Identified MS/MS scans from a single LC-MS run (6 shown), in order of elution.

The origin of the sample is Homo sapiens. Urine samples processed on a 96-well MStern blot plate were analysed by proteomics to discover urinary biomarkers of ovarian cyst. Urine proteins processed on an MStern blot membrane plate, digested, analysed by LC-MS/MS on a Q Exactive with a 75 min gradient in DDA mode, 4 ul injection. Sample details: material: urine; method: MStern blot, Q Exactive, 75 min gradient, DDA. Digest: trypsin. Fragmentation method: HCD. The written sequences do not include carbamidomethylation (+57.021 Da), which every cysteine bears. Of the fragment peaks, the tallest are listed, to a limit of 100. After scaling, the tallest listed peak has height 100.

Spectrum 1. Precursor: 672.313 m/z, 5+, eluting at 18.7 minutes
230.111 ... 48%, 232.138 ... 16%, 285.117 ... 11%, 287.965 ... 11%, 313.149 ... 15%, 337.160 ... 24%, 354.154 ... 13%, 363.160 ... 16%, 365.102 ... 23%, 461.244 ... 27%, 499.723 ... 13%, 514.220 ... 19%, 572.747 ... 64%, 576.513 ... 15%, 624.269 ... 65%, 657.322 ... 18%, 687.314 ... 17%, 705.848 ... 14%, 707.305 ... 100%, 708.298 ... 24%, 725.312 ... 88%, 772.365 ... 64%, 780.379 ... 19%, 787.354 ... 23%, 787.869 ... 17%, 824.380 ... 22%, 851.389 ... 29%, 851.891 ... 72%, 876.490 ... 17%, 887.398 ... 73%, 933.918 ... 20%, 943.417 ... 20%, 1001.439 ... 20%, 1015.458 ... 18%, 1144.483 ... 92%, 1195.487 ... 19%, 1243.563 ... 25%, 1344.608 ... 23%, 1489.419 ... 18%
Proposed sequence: AHQTGETVTGSGTQTQAGATQTVEQDSSHQTGR at M+1 90%
PTMs: none; Theoretical neutral mass: 3355.5261 Da; Residues the ladder does not order: A1-Q3, T4-E6, T9-Q14, T15-A17, G18-A19, T20-Q21, S27-H29, Q30-T31, G32-R33
Peak labels:
* 707.305 = b7-H2O
* 1144.483 = y10
* 725.312 = b7
* 887.398 = y8
* 851.891 = y16²⁺ isotope
* 624.269 = b6
* 772.365 = y7
* 572.747 = y10²⁺
* 230.111 = int. QT
* 851.389 = y16²⁺
* 461.244 = y4
* 1243.563 = y11
* 708.298 = b7-NH3
* 337.160 = b3
* 787.354 = y14²⁺
* 1344.608 = y12
* 824.380 = b8
* 1001.439 = y19²⁺
* 933.918 = b20-H2O²⁺
* 1015.458 = y9
* 363.160 = b7²⁺
* 232.138 = y2
* 499.723 = y9-NH3²⁺
* 354.154 = b7-H2O²⁺

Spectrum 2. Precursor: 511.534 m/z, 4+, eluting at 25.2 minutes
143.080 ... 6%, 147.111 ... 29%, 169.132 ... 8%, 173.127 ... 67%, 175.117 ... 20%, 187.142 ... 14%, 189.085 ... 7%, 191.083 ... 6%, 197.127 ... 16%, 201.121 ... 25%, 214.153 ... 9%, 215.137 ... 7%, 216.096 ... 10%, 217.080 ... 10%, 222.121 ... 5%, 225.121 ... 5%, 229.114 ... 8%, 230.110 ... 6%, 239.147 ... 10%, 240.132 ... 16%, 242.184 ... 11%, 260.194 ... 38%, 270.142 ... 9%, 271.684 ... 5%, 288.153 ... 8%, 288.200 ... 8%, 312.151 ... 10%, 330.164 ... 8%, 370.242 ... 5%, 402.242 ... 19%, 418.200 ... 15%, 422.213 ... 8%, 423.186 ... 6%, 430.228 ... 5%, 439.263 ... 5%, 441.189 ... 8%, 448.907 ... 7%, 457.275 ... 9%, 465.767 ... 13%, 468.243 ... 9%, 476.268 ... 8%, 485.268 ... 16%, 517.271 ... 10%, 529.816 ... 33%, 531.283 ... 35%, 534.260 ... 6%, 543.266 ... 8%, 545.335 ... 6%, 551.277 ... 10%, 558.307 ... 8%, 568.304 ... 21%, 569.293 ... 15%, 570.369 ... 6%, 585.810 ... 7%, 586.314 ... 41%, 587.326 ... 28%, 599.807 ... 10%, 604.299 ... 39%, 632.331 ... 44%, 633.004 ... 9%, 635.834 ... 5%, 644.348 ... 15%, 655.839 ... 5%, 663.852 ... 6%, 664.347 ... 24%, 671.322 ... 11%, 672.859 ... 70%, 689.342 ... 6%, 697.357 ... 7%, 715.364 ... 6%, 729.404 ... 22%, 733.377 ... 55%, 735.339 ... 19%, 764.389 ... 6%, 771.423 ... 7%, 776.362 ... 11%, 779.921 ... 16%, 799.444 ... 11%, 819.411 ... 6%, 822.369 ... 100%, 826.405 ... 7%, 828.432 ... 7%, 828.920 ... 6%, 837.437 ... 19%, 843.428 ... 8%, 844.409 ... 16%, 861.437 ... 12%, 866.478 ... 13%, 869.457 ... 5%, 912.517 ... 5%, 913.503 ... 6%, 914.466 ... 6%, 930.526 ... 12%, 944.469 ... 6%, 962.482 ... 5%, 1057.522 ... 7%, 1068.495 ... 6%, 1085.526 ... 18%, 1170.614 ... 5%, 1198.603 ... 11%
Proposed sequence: KQLDTLGNDKGRLQSELK 99%
PTMs: none; Theoretical neutral mass: 2042.1120 Da; Residues the ladder does not order: K1-L3, L13-Q14, S15-E16
Peak labels:
* 672.859 = y12²⁺
* 586.314 = b5
* 260.194 = y2
* 529.816 = y9²⁺
* 147.111 = y1
* 587.326 = y10²⁺
* 664.347 = y12-NH3²⁺
* 729.404 = y13²⁺
* 568.304 = b5-H2O
* 837.437 = y15²⁺
* 485.268 = b4
* 779.921 = y14²⁺
* 240.132 = b2-NH3
* 644.348 = y11²⁺
* 569.293 = b5-NH3
* 465.767 = y8²⁺
* 930.526 = y8
* 242.184 = y2-H2O
* 239.147 = b2-H2O
* 312.151 = int. LDT-H2O
* 457.275 = a4
* 468.243 = b4-NH3
* 633.004 = b17³⁺
* 330.164 = int. LDT
* 476.268 = y4
* 585.810 = b11²⁺
* 828.432 = y15-H2O²⁺
* 448.907 = y12³⁺
* 828.920 = y15-NH3²⁺
* 663.852 = b12²⁺
* 913.503 = y8-NH3
* 370.242 = b3
* 912.517 = y8-H2O
* 635.834 = y11-NH3²⁺
* 1170.614 = b11

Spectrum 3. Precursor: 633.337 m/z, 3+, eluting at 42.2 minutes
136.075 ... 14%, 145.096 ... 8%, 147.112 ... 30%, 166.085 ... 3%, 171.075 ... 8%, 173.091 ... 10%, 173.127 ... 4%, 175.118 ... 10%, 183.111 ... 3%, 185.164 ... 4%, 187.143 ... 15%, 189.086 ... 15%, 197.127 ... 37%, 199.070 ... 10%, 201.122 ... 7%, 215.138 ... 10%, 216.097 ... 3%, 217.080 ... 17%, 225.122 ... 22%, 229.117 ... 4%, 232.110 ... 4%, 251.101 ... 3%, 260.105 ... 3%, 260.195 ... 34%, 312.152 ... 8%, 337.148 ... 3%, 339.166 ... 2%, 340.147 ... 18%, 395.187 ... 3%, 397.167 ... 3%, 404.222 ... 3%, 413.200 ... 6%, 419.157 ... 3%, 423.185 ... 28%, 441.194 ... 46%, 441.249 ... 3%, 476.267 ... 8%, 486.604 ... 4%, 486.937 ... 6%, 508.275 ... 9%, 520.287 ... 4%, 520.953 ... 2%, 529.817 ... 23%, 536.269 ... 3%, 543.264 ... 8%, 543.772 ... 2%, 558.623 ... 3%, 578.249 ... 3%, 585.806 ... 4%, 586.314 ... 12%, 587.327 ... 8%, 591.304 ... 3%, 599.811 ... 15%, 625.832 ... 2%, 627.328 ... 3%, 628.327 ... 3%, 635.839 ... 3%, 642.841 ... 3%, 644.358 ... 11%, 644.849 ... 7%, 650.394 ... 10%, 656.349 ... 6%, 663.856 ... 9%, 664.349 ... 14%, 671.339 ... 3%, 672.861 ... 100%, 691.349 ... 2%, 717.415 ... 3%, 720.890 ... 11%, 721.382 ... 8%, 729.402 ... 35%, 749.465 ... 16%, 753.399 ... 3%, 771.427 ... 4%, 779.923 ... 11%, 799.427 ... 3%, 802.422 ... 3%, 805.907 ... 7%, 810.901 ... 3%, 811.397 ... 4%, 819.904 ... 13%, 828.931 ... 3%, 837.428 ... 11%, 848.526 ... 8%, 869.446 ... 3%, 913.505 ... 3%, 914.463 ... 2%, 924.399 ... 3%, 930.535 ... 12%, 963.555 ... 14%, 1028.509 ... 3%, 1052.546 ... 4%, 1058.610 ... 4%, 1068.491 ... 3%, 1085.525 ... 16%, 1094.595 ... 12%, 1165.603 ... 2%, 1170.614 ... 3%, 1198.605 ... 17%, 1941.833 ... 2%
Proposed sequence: (pyro)-QLDTLGNDKGRLQSELK 99%
PTMs: cyclisation to pyroglutamate on the N-terminus; Theoretical neutral mass: 1896.9905 Da; Residues the ladder does not order: Q1-L2, G10-R11, L12-Q13, S14-E15
Peak labels:
* 672.861 = y12²⁺
* 441.194 = b4
* 197.127 = a2
* 729.402 = y13²⁺
* 260.195 = y2
* 147.112 = y1
* 423.185 = b4-H2O
* 529.817 = y9²⁺
* 225.122 = b2
* 340.147 = b3
* 217.080 = int. DT
* 189.086 = int. DT-CO
* 187.143 = int. TL-CO
* 664.349 = y12-NH3²⁺
* 819.904 = b15²⁺
* 930.535 = y8
* 586.314 = y5-H2O
* 720.890 = y13-NH3²⁺
* 779.923 = y14²⁺
* 644.358 = y11²⁺
* 837.428 = y15²⁺
* 199.070 = int. DT-H2O
* 215.138 = int. TL
* 663.856 = y12-H2O²⁺
* 476.267 = y4
* 587.327 = y10²⁺
* 312.152 = a3
* 201.122 = int. LD-CO
* 413.200 = a4
* 520.287 = y14³⁺
* 229.117 = int. LD
* 811.397 = b15-NH3²⁺
* 1058.610 = y9
* 591.304 = b11²⁺
* 828.931 = y15-NH3²⁺
* 810.901 = b15-H2O²⁺
* 536.269 = b5-H2O
* 216.097 = int. QS
* 627.328 = precursor-H2O³⁺
* 717.415 = y6
* 913.505 = y8-NH3
* 635.839 = y11-NH3²⁺

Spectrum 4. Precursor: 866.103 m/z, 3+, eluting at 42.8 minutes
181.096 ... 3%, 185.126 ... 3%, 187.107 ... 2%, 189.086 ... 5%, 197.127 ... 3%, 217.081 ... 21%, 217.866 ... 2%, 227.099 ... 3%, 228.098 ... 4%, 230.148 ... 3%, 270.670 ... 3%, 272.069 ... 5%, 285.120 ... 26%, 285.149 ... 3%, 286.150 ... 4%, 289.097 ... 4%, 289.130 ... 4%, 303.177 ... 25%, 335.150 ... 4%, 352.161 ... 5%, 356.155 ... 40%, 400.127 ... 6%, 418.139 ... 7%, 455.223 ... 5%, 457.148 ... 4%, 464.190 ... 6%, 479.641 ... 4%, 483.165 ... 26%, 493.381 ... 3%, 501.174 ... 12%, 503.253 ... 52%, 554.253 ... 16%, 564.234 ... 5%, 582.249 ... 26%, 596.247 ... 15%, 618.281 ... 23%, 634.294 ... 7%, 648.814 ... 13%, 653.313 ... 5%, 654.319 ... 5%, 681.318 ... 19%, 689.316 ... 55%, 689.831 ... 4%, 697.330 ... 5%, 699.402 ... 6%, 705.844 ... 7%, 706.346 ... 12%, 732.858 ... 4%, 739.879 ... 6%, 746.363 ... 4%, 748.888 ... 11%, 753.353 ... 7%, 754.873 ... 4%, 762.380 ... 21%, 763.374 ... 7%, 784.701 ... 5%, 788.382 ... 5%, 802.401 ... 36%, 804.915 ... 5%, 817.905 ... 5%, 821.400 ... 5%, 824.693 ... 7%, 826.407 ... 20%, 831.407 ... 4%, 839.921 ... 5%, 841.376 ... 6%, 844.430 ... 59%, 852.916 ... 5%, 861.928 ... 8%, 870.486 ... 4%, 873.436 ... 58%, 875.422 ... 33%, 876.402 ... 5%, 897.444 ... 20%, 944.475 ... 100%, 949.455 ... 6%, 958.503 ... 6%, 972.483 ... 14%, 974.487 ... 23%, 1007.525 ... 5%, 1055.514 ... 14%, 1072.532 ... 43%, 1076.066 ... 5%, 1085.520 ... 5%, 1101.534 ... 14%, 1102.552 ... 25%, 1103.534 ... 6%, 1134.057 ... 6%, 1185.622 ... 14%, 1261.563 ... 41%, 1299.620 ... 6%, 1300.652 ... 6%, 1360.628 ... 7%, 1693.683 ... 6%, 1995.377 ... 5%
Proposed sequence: SEIDHVKKQCANLQAAIADAEQR at M+1 90%
PTMs: only the fixed ones; Theoretical neutral mass: 2594.2871 Da; Residues the ladder does not order: S1-E2, I3-D4, K7-A11, A20-E21, Q22-R23
Peak labels:
* 944.475 = y9
* 873.436 = y8
* 689.316 = y6
* 503.253 = y4
* 1072.532 = y10
* 802.401 = y7
* 582.249 = b5
* 303.177 = y2
* 618.281 = y5
* 217.081 = b2
* 762.380 = b13²⁺
* 897.444 = b16²⁺
* 826.407 = b14²⁺
* 681.318 = b6
* 554.253 = a5
* 1055.514 = y10-NH3
* 1185.622 = y11
* 648.814 = b11²⁺
* 706.346 = b12²⁺ isotope
* 861.928 = b15²⁺
* 705.844 = b12²⁺
* 817.905 = b14-NH3²⁺
* 852.916 = b15-H2O²⁺
* 697.330 = b12-NH3²⁺
* 1076.066 = y19²⁺
* 352.161 = int. DHV
* 1007.525 = y18²⁺
* 189.086 = a2
* 564.234 = b5-H2O
* 289.097 = int. QC
* 286.150 = y2-NH3
* 185.126 = int. AI

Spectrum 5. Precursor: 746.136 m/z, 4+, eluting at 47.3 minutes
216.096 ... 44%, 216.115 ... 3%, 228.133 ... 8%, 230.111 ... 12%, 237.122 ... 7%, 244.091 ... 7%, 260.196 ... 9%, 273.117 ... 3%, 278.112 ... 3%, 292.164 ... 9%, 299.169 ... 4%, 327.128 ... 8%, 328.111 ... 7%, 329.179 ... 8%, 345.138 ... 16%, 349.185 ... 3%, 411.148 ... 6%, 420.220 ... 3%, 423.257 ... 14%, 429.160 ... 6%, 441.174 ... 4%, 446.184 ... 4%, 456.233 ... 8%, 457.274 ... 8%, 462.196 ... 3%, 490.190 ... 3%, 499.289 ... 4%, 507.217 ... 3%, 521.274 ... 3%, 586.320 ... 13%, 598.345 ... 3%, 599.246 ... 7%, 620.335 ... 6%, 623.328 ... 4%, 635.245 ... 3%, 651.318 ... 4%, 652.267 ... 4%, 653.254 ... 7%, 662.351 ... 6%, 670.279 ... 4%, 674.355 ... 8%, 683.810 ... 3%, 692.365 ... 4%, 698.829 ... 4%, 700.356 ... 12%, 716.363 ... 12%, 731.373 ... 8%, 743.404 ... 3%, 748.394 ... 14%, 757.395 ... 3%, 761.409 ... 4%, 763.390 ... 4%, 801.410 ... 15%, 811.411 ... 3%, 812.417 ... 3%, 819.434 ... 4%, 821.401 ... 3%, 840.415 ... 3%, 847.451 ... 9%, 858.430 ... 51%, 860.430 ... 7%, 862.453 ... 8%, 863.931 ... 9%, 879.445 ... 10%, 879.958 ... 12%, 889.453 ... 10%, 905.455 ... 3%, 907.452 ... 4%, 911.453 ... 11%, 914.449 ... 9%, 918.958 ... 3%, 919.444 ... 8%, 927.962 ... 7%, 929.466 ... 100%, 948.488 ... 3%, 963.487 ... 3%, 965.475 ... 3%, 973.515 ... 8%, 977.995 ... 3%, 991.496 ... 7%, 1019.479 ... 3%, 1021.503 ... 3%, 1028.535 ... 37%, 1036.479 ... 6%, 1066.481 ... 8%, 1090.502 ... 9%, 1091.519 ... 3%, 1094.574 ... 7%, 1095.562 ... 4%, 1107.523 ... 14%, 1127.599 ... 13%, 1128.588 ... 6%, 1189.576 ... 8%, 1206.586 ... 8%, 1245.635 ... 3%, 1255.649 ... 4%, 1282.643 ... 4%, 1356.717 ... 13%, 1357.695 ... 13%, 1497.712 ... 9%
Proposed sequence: TNETYGKLEAVQYKTQVVAGTNYYIK 99%
PTMs: none; Theoretical neutral mass: 2980.5182 Da; Residues the ladder does not order: T1-N2, Y5-K7, Q12-Y13, I25-K26
Peak labels:
* 929.466 = y8
* 858.430 = y7
* 216.096 = b2
* 1028.535 = y9
* 345.138 = b3
* 801.410 = y6
* 1107.523 = b10
* 423.257 = y3
* 586.320 = y4
* 1127.599 = y10
* 1356.717 = y12
* 879.958 = y15-NH3²⁺
* 700.356 = y5
* 230.111 = int. TQ
* 911.453 = y8-H2O
* 879.445 = y15-H2O²⁺
* 1090.502 = b10-NH3
* 260.196 = y2
* 1497.712 = b13
* 292.164 = int. YK
* 863.931 = b15²⁺
* 327.128 = b3-H2O
* 228.133 = int. VQ
* 456.233 = y8-H2O²⁺
* 457.274 = int. KTQV
* 1189.576 = b11-NH3
* 973.515 = y17²⁺
* 919.444 = b16-NH3²⁺
* 329.179 = int. TQV
* 1206.586 = b11
* 927.962 = b16²⁺
* 328.111 = b3-NH3
* 1094.574 = y19²⁺
* 244.091 = int. NE
* 1036.479 = b9
* 429.160 = b4-NH3
* 441.174 = int. NYY
* 446.184 = b4
* 299.169 = int. AVQ
* 692.365 = y18³⁺
* 907.452 = b8
* 1255.649 = y11
* 918.958 = b16-H2O²⁺
* 840.415 = y7-H2O
* 420.220 = int. QYK
* 349.185 = int. YGK
* 273.117 = int. GTN
* 278.112 = int. NY

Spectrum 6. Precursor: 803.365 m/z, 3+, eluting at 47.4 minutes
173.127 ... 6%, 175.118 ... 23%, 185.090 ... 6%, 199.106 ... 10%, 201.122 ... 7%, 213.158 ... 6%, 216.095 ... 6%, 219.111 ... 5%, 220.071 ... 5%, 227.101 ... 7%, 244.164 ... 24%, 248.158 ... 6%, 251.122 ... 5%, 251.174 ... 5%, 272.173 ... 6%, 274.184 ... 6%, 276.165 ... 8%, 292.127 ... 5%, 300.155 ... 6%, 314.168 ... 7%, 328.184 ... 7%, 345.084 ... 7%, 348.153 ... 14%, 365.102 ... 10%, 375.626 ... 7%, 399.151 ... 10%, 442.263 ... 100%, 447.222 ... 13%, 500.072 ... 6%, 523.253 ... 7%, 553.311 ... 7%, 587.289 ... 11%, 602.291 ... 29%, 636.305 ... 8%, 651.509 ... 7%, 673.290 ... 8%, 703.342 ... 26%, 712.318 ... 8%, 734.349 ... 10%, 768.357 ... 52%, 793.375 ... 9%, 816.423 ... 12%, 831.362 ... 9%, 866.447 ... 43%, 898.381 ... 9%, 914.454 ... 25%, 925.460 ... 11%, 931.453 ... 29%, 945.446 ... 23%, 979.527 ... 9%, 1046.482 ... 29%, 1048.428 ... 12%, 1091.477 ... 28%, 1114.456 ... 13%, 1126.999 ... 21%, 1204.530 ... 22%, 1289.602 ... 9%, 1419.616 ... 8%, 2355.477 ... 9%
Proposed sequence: GVCSDWRGATGGLCDLTCPPTK 90%
PTMs: only the fixed ones; Theoretical neutral mass: 2407.0719 Da; Residues the ladder does not order: G1-C3, S4-D5, W6-G12, T21-K22
Peak labels:
* 442.263 = y4
* 931.453 = y8
* 602.291 = y5
* 1046.482 = y19²⁺
* 1091.477 = y9
* 703.342 = y6
* 945.446 = y17²⁺
* 1204.530 = b12
* 816.423 = y7
* 328.184 = y3-NH3
* 248.158 = y2
* 216.095 = int. TGG